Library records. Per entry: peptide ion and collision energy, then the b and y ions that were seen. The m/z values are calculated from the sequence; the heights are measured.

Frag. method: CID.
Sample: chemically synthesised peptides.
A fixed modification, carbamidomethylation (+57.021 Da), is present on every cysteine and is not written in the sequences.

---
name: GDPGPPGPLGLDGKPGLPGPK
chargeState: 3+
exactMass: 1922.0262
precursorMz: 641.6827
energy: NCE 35
mz: [750.4327, 798.9590, 827.4698, 875.9962]
relInt: [0.29, 1.00, 0.57, 0.29]
ann: ["y16++", "y17++", "y18++", "y19++"]

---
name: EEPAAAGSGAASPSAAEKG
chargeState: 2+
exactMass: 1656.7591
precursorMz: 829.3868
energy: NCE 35
mz: [333.1768, 404.2140, 409.2061, 475.2511, 498.2195, 569.2566, 616.2993, 626.2780, 659.3359, 700.3442, 713.3101, 746.3679, 770.3315, 817.4050, 841.3687, 888.4421, 912.4058, 945.4636, 999.4378, 1032.4956, 1089.5171, 1160.5542, 1231.5913, 1254.5597, 1325.5968, 1399.6812, 1454.6394]
relInt: [0.01, 0.03, 0.04, 0.02, 0.04, 0.08, 0.01, 0.03, 0.28, 1.00, 0.06, 0.24, 0.02, 0.10, 0.04, 0.05, 0.12, 0.15, 0.12, 0.09, 0.28, 0.16, 0.06, 0.03, 0.03, 0.02, 0.04]
ann: ["y3", "y4", "y9++", "y5", "b5", "b6", "y15++", "b7", "y7", "y17++", "b8", "y8", "b9", "y9", "b10", "y10", "b11", "y11", "b12", "y12", "y13", "y14", "y15", "b15", "b16", "y17", "b17"]

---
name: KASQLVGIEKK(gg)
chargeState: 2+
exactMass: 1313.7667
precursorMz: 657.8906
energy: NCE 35
mz: [200.1394, 261.1557, 287.1714, 314.1949, 389.2507, 399.2476, 415.2299, 463.7689, 514.8086, 518.2933, 527.8164, 528.3140, 558.3246, 593.8431, 627.3824, 631.3774, 684.4039, 688.3988, 787.4672, 797.4880, 900.5513, 926.5306, 1028.6099, 1054.6255, 1115.6418, 1186.6790]
relInt: [0.02, 0.05, 0.03, 0.06, 0.56, 0.04, 0.04, 0.03, 0.04, 0.23, 0.03, 0.14, 0.06, 0.13, 0.54, 0.14, 0.10, 1.00, 0.52, 0.35, 0.24, 0.43, 0.06, 0.02, 0.28, 0.34]
ann: ["b2", "y1", "b3", "b6++", "y2", "b8++", "b4", "b9++", "y8++", "y3", "b10++", "b5", "y9++", "y10++", "b6", "y4", "b7", "y5", "y6", "b8", "y7", "b9", "y8", "b10", "y9", "y10"]

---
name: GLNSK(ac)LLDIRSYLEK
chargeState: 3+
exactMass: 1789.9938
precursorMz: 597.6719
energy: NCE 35
mz: [171.1128, 285.1557, 372.1878, 398.2216, 442.2478, 454.7636, 498.7899, 512.2771, 542.2933, 552.3028, 568.8192, 576.8404, 620.3564, 625.3611, 639.3348, 655.3774, 701.8881, 710.4139, 753.9299, 768.4614, 795.4359, 810.9514, 822.9514, 867.4935, 883.4883, 908.5200]
relInt: [0.01, 0.02, 0.02, 0.03, 0.01, 0.36, 0.01, 0.17, 0.05, 0.04, 0.19, 0.06, 0.01, 0.15, 0.01, 0.02, 0.02, 0.08, 0.38, 0.06, 0.01, 1.00, 0.04, 0.03, 0.05, 0.01]
ann: ["b2", "b3", "b4", "y6++", "b8++", "y7++", "b9++", "y8++", "b5", "y4", "y9++", "b10++", "b11++", "y10++", "y5", "b6", "b12++", "y11++", "y12++", "b7", "y6", "y13++", "b14++", "y14++", "b8", "y7"]

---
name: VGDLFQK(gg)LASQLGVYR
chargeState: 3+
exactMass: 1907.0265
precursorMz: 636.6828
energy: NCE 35
mz: [219.1290, 272.1241, 304.1818, 338.1823, 368.2110, 385.2082, 411.7271, 437.2507, 447.2456, 451.7402, 494.2722, 503.7876, 508.2822, 532.2766, 543.8007, 587.3168, 607.3562, 624.8566, 651.3461, 660.3351, 688.8859, 707.8881, 735.4148, 736.3988, 762.4201, 785.9330, 818.9621, 822.4468, 867.4647, 876.4756, 893.4839, 902.4730, 904.9863, 1006.5680, 1015.5571, 1086.5942, 1173.6262]
relInt: [0.01, 0.06, 0.01, 0.13, 0.02, 0.14, 0.05, 0.11, 0.01, 0.03, 1.00, 0.08, 0.08, 0.12, 0.10, 0.10, 0.35, 0.41, 0.15, 0.15, 0.12, 0.25, 0.14, 0.08, 0.17, 0.08, 0.09, 0.28, 0.06, 0.13, 0.14, 0.07, 0.07, 0.02, 0.07, 0.05, 0.02]
ann: ["y3++", "b3", "y5++", "y2", "y6++", "b4", "y7++", "y3", "y8++", "b7++", "y4", "y9++", "b8++", "b5", "b9++", "b10++", "y5", "y10++", "b11++", "b6", "y11++", "b12++", "y6", "b13++", "y12++", "b14++", "y13++", "y7", "b15++", "y14++", "y8", "b7", "y15++", "y9", "b8", "b9", "b10"]

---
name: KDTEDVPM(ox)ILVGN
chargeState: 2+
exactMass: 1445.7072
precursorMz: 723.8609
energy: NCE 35
mz: [289.1506, 402.2347, 474.2195, 515.3188, 523.2471, 579.7892, 589.2464, 629.3234, 657.8341, 662.3542, 688.3148, 759.4069, 785.3676, 858.4753, 932.4030, 973.5023, 1045.4871, 1158.5710, 1257.6395, 1314.6610]
relInt: [0.04, 0.04, 0.02, 0.02, 0.07, 0.33, 0.07, 0.92, 0.43, 0.03, 1.00, 0.69, 0.02, 0.04, 0.06, 0.02, 0.15, 0.18, 0.04, 0.01]
ann: ["y3", "y4", "b4", "y5", "b9++", "b10++", "b5", "b11++", "b12++", "y6", "b6", "y7", "b7", "y8", "b8", "y9", "b9", "b10", "b11", "b12"]